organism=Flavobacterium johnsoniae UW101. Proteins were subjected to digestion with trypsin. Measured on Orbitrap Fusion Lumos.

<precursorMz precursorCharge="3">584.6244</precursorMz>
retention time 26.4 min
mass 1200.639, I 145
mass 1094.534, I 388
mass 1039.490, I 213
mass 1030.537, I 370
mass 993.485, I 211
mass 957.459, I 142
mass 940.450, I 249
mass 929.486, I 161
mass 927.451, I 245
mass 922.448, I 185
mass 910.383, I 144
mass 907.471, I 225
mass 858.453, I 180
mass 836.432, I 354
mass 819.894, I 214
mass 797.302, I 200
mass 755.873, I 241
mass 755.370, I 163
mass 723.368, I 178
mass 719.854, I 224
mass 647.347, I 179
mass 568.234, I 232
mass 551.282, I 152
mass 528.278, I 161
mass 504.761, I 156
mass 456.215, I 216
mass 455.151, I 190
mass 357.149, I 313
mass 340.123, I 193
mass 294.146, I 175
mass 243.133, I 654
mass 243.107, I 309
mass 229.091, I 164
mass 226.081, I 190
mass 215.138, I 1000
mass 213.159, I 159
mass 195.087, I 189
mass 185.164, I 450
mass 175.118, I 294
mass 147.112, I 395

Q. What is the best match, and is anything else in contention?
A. IEASSGLTAEEIEKM(ox)K [99%]

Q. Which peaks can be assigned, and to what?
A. y1 (147.112), a2 (215.138), b2 (243.133), y2 (294.146), y4 (551.282), y13++ (719.854), y14-CH4SO++ (723.368), y14++ (755.370), y14++ M+1 (755.873), y15++ (819.894), y7-CH4SO (858.453), y7 (922.448), y8-CH4SO (929.486), y8 (993.485), y9-CH4SO (1030.537), y9 (1094.534), y11-CH4SO (1200.639)